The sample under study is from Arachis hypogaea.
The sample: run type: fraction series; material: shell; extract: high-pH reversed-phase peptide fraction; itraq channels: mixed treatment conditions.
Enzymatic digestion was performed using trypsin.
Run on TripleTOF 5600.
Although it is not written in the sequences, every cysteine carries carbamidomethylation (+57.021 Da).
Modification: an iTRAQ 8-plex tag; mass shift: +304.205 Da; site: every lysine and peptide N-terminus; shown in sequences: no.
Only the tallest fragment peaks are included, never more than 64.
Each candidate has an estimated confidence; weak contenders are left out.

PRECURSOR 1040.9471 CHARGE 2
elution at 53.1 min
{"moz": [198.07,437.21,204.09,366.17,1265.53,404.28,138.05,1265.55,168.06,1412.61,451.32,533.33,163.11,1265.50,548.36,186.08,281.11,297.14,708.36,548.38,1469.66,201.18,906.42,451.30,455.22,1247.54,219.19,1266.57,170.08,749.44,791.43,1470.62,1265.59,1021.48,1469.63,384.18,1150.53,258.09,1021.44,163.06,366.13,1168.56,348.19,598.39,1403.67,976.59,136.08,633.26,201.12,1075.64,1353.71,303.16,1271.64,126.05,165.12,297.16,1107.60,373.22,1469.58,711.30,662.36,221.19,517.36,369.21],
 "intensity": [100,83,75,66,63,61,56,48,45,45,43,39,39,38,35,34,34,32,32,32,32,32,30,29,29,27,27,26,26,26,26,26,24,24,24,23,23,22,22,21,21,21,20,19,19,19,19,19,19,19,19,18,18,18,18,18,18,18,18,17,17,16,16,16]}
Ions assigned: 281.11 (y2 +FD) | 404.28 (b1 +V) | 533.33 (b2 +E) | 662.36 (b3 +E) | 906.42 (b5 +ED) | 1021.48 (b6 +D) | 1150.53 (b7 +E) | 1265.53 (b8 +D) | 1412.61 (b9 +F) | 1469.63 (b10 +G) | 1247.54 (b8-H2O) | 1470.62 (b10+i)
ID: VEEEDDEDFGMSLFD
How sure: 99%
Molecular formula: C82[13C]7H129N18[15N]O36S; Mass error: +1.1 ppm; Bonds covered: 10 of 14; From protein: 60S acidic ribosomal protein P3 (Ahy_A10g050391, A0A445B993); Taxon: Arachis hypogaea